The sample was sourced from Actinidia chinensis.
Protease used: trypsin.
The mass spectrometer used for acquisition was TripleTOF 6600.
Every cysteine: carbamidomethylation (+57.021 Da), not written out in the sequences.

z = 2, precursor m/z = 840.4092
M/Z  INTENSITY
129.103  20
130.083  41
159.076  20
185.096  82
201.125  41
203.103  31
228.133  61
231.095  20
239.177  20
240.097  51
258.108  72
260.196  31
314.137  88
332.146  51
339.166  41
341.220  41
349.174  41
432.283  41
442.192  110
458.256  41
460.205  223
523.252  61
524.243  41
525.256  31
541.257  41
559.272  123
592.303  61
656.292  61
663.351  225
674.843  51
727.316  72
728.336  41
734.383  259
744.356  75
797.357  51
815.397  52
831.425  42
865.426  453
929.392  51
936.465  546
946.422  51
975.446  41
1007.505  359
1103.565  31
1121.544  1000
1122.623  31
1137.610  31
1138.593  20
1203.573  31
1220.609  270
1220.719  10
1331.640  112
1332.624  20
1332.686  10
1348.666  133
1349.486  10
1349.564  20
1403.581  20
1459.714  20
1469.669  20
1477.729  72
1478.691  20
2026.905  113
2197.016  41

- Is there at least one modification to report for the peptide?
  Nope.

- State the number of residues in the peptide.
  The peptide is 16 residues long.

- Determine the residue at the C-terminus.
  Lysine [K].

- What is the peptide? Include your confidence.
  TTEQVNAAMAACTALK
Confidence in the match: 99%

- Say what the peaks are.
  m/z 260.196: y2
m/z 432.283: y4
m/z 592.303: y5
m/z 663.351: y6
m/z 734.383: y7
m/z 865.426: y8
m/z 936.465: y9
m/z 1007.505: y10
m/z 1121.544: y11
m/z 1220.609: y12
m/z 1348.666: y13
m/z 674.843: y13^2
m/z 1477.729: y14
m/z 203.103: b2
m/z 332.146: b3
m/z 460.205: b4
m/z 559.272: b5
m/z 744.356: b7
m/z 815.397: b8
m/z 946.422: b9
m/z 1349.564: b13
m/z 129.103: y1-H2O
m/z 1203.573: y12-NH3
m/z 1331.640: y13-NH3
m/z 1459.714: y14-H2O
m/z 185.096: b2-H2O
m/z 314.137: b3-H2O
m/z 442.192: b4-H2O
m/z 541.257: b5-H2O
m/z 656.292: b6-NH3
m/z 727.316: b7-NH3
m/z 929.392: b9-NH3
m/z 1403.581: b14-NH3
m/z 228.133: QV internal
m/z 240.097: EQ-H2O internal
m/z 258.108: EQ internal

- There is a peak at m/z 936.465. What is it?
  It is y9 at m/z 936.465: the last 9 residues (AMAACTALK), charge 1+.

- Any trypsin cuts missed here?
  None were missed.